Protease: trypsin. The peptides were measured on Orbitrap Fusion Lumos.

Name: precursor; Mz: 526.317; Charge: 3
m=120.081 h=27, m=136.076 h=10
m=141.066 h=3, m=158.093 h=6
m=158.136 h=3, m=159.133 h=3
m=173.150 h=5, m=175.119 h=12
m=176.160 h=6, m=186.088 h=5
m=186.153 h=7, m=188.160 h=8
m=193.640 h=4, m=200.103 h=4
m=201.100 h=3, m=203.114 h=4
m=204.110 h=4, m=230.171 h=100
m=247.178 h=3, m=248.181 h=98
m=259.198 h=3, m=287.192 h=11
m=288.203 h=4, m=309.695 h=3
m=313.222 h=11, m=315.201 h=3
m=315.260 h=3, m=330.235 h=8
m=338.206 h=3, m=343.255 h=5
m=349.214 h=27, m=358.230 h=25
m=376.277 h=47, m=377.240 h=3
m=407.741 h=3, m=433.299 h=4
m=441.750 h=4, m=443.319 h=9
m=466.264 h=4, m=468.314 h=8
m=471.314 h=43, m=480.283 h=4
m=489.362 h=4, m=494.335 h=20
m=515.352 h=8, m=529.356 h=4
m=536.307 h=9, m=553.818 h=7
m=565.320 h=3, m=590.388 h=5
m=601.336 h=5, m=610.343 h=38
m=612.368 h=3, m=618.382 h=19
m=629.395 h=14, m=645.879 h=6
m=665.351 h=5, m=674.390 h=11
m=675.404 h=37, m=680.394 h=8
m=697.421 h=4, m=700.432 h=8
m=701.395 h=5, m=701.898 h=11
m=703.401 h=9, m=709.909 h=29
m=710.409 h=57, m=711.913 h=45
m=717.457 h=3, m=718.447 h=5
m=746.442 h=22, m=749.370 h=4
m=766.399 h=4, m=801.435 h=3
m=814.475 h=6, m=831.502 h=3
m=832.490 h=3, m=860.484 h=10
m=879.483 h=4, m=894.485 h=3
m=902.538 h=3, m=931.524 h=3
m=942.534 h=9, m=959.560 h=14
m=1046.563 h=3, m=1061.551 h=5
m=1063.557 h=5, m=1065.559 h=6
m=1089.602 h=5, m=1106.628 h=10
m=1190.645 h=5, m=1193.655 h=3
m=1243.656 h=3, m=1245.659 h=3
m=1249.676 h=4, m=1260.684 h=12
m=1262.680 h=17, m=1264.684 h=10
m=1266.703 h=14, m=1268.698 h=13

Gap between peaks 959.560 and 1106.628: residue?
It works out to 147.068, which fits phenylalanine (F) (residue mass 147.068).

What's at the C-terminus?
Lysine, symbol K.

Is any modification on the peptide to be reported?
The answer is yes: a TMT 6/10/11-plex tag on the N-terminus and a TMT 6/10/11-plex tag on K11.

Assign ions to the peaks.
376.277: y1 +K[TMT6plex] | 717.457: y4 +ANR | 831.502: y5 +N | 902.538: y6 +A | 959.560: y7 +G | 480.283: y7++ | 1106.628: y8 +F | 553.818: y8++ | 645.879: y10++ +AL | 287.192: b1 +[TMT6plex]-G | 358.230: b2 +A | 471.314: b3 +L | 618.382: b4 +F | 675.404: b5 +G | 746.442: b6 +A | 860.484: b7 +N | 931.524: b8 +A | 601.336: b10++ +NR | 515.352: y2-NH3 | 629.395: y3-NH3 | 315.201: y3-NH3++ | 700.432: y4-NH3 | 814.475: y5-NH3 | 407.741: y5-NH3++ | 942.534: y7-NH3 | 1089.602: y8-NH3 | 259.198: a1 | 330.235: a2 | 443.319: a3 | 590.388: a4 | 718.447: a6 | 832.490: a7 | 120.081: immonium F | 230.171: cleaved tag

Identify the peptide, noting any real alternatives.
[TMT6plex]-GALFGANANRK[TMT6plex] - high

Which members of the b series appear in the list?
b1, b2, b3, b4, b5, b6, b7, b8 and b10.

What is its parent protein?
V-type proton ATPase subunit E 1 (Atp6v1e1, P50518), residues 213 to 223.